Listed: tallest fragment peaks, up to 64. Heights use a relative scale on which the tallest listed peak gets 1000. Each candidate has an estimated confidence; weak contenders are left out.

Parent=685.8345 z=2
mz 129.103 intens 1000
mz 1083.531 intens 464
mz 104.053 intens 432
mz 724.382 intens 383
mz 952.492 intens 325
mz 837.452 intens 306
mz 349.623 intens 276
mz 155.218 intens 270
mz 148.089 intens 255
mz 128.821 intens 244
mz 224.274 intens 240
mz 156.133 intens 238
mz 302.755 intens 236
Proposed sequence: GVMMDISAPFFR [90%]
Modified residues: none
Chemical formula: C62H95N15O16S2
Theoretical neutral mass: 1369.6523 Da
Explained intensity: 62%
Bond coverage: 4 of 11
Protein match: UPF0462 protein C4orf33 (C4orf33, Q8N1A6)
Position in protein: 29-40
Neutral mass: 1369.654 Da
Explained peaks: 724.382 [y6+] | 837.452 [y7+] | 952.492 [y8+] | 1083.531 [y9+] | 129.103 [a2+] | 104.053 [imm M]

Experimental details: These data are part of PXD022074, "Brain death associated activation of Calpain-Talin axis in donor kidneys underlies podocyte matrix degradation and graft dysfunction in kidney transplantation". Sample from Homo sapiens. Experimental condition: run type: fraction series; material: kidney cortex biopsy, pooled; fraction: gel slice 19. The sample was digested using trypsin. Instrument | Q Exactive HF.